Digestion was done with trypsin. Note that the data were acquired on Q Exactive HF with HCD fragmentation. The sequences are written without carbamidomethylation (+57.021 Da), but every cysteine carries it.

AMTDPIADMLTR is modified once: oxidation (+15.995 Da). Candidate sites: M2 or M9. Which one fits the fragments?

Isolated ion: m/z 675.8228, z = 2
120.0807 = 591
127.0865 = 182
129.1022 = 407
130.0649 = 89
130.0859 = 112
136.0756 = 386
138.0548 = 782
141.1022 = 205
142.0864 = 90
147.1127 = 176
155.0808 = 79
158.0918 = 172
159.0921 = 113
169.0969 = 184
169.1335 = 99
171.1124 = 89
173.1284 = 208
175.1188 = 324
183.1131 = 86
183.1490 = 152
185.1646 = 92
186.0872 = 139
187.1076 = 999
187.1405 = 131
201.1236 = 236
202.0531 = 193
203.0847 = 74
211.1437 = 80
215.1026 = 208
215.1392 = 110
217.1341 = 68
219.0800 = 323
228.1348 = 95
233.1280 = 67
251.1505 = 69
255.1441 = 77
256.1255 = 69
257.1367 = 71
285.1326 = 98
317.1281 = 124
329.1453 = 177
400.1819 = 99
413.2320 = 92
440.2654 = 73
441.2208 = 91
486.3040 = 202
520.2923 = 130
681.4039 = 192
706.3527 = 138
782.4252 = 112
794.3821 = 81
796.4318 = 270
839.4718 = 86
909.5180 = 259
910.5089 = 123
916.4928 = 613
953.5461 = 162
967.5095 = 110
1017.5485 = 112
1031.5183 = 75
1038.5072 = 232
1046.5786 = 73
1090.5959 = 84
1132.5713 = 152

Evidence: b2 at 219.0800, y8 at 916.4928 and y10 at 1132.5713. Fits M2. Does not fit M9. The modified site is M2, giving AM(ox)TDPIADMLTR.

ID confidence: 99%
Peak identities: y1 +R 175.1188, y4 +MLT 520.2923, y6 +AD 706.3527, y8 +PI 916.4928, y9 +D 1031.5183, y10 +T 1132.5713, b2 +AM(ox) 219.0800, y1-NH3 158.0918, b2-CH4SO 155.0808